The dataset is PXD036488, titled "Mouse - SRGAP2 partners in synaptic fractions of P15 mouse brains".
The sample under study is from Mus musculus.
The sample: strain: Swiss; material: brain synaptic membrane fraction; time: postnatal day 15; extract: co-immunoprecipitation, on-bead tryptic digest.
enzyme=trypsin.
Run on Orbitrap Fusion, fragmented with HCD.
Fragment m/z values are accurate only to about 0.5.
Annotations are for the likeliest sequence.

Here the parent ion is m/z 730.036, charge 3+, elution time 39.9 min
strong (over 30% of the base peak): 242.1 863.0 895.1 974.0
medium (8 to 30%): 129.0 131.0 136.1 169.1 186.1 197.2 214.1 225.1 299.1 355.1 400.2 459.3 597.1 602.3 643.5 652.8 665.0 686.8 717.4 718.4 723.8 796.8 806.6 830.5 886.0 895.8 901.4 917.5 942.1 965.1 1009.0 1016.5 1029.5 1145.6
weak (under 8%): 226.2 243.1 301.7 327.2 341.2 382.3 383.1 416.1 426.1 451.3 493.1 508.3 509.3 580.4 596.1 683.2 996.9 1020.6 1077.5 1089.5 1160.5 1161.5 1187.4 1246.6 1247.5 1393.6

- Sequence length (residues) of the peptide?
  20 residues long.

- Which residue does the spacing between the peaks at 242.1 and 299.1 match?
  Peak-to-peak difference 57.0; matches glycine (G), residue mass 57.0.

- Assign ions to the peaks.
  y1-H2O+ at 129.0; y2++ at 131.0; a2+ at 214.1; b2-NH3+ at 225.1; b2+ at 242.1; b3+ at 299.1; y5++ at 301.7; b4-H2O+ at 382.3; b4+ at 400.2; y8++ at 451.3; y16+++ at 597.1; y5+ at 602.3; y6+ at 717.4; y6+ 13C at 718.4; y14++ at 796.8; y7+ at 830.5; y16-H2O++ at 886.0; y16++ at 895.1; y8+ at 901.4; b18++ or y18-H2O++ at 965.1; y18++ at 974.0; y9+ at 1016.5; y10+ at 1145.6; y11+ at 1246.6; y11+ 13C at 1247.5; y12+ at 1393.6

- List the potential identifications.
  LQGTPVAQM(+15.99)TEDAIDGERLK [very high]

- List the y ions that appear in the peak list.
  y2, y5, y6, y7, y8, y9, y10, y11, y12, y14, y16 and y18.

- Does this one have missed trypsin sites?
  1 in total, after R18.

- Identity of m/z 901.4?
  It is y8+ at m/z 901.4: the last 8 residues (AIDGERLK), charge 1+.